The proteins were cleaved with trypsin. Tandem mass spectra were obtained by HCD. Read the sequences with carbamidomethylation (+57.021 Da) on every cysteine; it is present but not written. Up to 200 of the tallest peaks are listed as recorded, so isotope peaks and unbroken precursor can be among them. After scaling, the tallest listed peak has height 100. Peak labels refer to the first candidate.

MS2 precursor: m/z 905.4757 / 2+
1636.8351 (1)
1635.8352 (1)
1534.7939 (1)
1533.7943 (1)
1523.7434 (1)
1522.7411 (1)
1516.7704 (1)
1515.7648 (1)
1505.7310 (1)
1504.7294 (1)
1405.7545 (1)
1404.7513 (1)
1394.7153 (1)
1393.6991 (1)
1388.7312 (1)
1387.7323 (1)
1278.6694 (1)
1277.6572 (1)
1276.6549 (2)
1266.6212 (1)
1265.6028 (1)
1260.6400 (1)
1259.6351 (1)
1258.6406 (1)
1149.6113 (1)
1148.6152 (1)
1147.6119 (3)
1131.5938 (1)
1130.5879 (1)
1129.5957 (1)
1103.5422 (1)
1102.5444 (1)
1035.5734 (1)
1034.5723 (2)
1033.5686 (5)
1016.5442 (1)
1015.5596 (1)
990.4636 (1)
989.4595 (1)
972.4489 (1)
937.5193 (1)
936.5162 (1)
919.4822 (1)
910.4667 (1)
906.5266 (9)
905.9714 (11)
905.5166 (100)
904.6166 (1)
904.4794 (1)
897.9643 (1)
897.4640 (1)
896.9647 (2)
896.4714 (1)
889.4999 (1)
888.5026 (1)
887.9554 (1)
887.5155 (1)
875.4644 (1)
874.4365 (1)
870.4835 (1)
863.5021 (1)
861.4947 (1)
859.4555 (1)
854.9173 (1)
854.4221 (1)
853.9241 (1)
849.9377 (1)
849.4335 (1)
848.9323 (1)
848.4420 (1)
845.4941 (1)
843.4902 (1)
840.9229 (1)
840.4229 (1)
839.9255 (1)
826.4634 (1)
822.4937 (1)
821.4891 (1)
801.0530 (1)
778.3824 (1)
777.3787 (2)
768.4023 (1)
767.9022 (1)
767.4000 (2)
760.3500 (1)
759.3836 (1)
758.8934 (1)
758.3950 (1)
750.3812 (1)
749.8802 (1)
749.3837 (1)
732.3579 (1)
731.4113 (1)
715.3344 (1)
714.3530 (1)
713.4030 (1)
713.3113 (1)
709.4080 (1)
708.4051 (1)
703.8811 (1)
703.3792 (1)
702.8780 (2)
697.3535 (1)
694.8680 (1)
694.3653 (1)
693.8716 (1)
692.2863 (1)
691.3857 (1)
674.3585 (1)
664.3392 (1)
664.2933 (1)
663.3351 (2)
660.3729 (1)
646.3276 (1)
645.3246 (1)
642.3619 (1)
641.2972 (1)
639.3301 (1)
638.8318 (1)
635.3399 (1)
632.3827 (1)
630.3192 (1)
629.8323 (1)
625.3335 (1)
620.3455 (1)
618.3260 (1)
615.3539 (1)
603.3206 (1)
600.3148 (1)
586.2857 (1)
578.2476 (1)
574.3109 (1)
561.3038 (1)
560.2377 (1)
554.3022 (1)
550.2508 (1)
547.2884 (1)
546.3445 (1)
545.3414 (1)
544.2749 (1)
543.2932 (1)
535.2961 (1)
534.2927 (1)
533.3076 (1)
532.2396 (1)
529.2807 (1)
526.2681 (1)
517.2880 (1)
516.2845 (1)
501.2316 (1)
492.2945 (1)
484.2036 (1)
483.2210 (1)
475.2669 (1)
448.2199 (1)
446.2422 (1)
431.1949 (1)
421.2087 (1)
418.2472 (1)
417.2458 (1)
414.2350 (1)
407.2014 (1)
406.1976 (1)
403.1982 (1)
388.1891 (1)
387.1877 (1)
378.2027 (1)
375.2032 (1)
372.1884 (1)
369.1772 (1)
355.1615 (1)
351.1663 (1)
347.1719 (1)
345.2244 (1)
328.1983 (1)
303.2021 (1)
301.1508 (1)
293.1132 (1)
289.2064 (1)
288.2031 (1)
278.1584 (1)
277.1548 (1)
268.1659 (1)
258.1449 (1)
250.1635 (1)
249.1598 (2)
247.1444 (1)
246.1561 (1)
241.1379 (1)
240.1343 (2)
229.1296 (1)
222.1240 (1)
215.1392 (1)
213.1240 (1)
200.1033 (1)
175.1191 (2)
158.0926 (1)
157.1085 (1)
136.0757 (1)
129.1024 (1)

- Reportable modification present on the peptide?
  No reportable modification.

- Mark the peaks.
  immonium Y at 136.0757, y1-H2O at 157.1085, y1-NH3 at 158.0926, y1 at 175.1191, internal EK-H2O at 240.1343, internal EK-H2O isotope at 241.1379, a2 at 249.1598, a2 isotope at 250.1635, internal EK at 258.1449, b2 at 277.1548, b2 isotope at 278.1584, y2 at 288.2031, y2 isotope at 289.2064, internal YE at 293.1132, internal EKE-H2O at 369.1772, internal KEN at 372.1884, a3 at 378.2027, internal EKE at 387.1877, internal EKE isotope at 388.1891, internal YEK-H2O at 403.1982, b3 at 406.1976, b3 isotope at 407.2014, y3 at 417.2458, y3 isotope at 418.2472, internal YEK at 421.2087, internal EKEN at 501.2316, b4-H2O at 516.2845, b4 at 534.2927, b4 isotope at 535.2961, y4 at 545.3414, y4 isotope at 546.3445, internal YEKE at 550.2508, y9++ at 574.3109, y10-NH3++ at 630.3192, a5 at 635.3399, y10++ at 638.8318, y10++ isotope at 639.3301, b5-H2O at 645.3246, b5-H2O isotope at 646.3276, b5 at 663.3351, b5 isotope at 664.3392, y11-H2O++ at 693.8716, y11-NH3++ at 694.3653, y11-NH3++ isotope at 694.8680, b11++ at 697.3535, y11++ at 702.8780, y11++ isotope at 703.3792, y11++ 2nd isotope at 703.8811, y5 at 708.4051, y5 isotope at 709.4080, a6 at 749.3837, a6 isotope at 750.3812, y12-H2O++ at 758.3950, y12-H2O++ isotope at 758.8934, b6-NH3 at 760.3500, y12++ at 767.4000, y12++ isotope at 767.9022, y12++ 2nd isotope at 768.4023, b6 at 777.3787, b6 isotope at 778.3824, y6 at 821.4891, y6 isotope at 822.4937, y13-H2O++ at 839.9255, y13-NH3++ at 840.4229, y13-NH3++ isotope at 840.9229, y13++ at 848.9323, y13++ isotope at 849.4335, y13++ 2nd isotope at 849.9377, b7 at 874.4365, prec-H2O++ at 896.4714, prec-NH3++ at 896.9647, prec-NH3++ isotope at 897.4640, prec-NH3++ 2nd isotope at 897.9643, y7-NH3 at 919.4822, y7 at 936.5162, y7 isotope at 937.5193, b8 at 989.4595, b8 isotope at 990.4636, y8-H2O at 1015.5596, y8-NH3 at 1016.5442, y8 at 1033.5686, y8 isotope at 1034.5723, y8 2nd isotope at 1035.5734, b9 at 1102.5444, b9 isotope at 1103.5422, y9-H2O at 1129.5957, y9-NH3 at 1130.5879, y9-NH3 isotope at 1131.5938, y9 at 1147.6119, y9 isotope at 1148.6152, y9 2nd isotope at 1149.6113, y10-H2O at 1258.6406, y10-NH3 at 1259.6351, y10-NH3 isotope at 1260.6400, b10 at 1265.6028, y10 at 1276.6549, y10 isotope at 1277.6572, y10 2nd isotope at 1278.6694, y11-NH3 at 1387.7323, y11-NH3 isotope at 1388.7312, b11 at 1393.6991, y11 at 1404.7513, y11 isotope at 1405.7545, b12-H2O at 1504.7294, b12-H2O isotope at 1505.7310, y12-NH3 at 1516.7704, b12 at 1522.7411, b12 isotope at 1523.7434, y12 at 1533.7943, y12 isotope at 1534.7939, b13 at 1635.8352, b13 isotope at 1636.8351

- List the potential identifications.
  * LYEKENPDIYKELR: 0.99

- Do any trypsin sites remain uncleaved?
  It contains 2, located after K4 and K11.